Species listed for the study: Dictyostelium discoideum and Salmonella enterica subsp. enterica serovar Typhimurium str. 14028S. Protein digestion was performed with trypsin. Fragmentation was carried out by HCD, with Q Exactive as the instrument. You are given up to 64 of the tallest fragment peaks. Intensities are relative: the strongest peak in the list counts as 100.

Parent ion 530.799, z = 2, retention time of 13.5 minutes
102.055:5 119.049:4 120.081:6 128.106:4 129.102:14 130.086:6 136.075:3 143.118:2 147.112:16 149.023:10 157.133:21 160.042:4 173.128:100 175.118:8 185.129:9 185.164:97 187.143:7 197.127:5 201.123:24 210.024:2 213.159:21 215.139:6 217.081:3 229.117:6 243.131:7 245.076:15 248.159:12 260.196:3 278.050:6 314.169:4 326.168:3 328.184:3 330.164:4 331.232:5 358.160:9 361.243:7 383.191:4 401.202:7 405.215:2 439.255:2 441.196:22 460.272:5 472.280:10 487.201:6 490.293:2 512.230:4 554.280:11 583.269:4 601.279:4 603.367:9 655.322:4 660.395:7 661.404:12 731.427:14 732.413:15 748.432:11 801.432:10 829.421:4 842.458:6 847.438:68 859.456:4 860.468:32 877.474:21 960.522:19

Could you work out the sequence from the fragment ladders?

Since the precursor at m/z 530.799 has charge 2+, its neutral mass is 1059.583 Da.

y series, C-terminal end first, starting from the mass of water plus a proton (19.018):
y1 147.112: +128.094 = K
y2 260.196: +113.084 = L/I
y3 331.232: +71.036 = A
y4 460.272: +129.040 = tentatively E
y6 660.395: +200.123 = a gap that could be L/I + S, or T + V
y7 731.427: +71.032 = A
y8 860.468: +129.041 = E
MH+ minus the last y ion: 200.12 = a gap that could be L/I + S, or T + V

b series from the N-terminal end, starting value H+ (1.007):
b2 201.123: +200.116 = a gap that could be L/I + S, or T + V
b3 330.164: +129.041 = E
b4 401.202: +71.038 = A

So far the sequence reads [200.116]EA[200.123][129.040]ALK, with masses in place of the unread parts. Any L could be I.

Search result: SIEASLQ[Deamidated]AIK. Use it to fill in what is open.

Gap 200.116 -> SI (200.116)
Gap 200.123 -> SL (200.116)
Gap 129.040 -> Q[Deamidated] (129.043)
Whole peptide: calculated 1059.581 Da, measured 1059.583.

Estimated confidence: 99%
Identified fragments: a2 173.128, y8 860.468, b2 201.123, y1 147.112, y1-H2O 129.102, y7 731.427, y6 660.395, b4 401.202, y1-NH3 130.086, y8-H2O 842.458, y3 331.232, immonium E 102.055, y4 460.272, b3 330.164, int(IEA) 314.169, b4-H2O 383.191, y2 260.196